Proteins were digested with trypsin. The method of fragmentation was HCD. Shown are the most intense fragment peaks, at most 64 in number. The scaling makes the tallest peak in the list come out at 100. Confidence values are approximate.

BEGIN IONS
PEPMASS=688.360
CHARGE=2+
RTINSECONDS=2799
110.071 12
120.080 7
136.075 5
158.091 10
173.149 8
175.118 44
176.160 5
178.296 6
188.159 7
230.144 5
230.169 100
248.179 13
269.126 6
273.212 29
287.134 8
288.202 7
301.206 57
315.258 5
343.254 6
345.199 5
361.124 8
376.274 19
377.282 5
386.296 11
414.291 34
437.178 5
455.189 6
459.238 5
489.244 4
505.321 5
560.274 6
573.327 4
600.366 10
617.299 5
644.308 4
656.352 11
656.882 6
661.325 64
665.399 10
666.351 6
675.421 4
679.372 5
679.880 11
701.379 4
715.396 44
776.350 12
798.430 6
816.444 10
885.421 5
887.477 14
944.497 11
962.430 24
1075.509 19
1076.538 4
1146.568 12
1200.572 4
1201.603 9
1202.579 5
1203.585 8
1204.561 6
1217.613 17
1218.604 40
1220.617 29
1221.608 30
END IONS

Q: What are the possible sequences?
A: [+229.1629]-AIWDTAGQER
Conf.: confident, 99%

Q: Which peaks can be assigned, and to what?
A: y1 (175.118); y4 (489.244); y5 (560.274); y6 (661.325); y7 (776.350); y8 (962.430); y9 (1075.509); b1 (301.206); b2 (414.291); b3 (600.366); b4 (715.396); b5 (816.444); b6 (887.477); b7 (944.497); b9 (1201.603); y1-NH3 (158.091); y2-NH3 (287.134); b5-H2O (798.430); a1 (273.212); a2 (386.296); whole tag (230.169)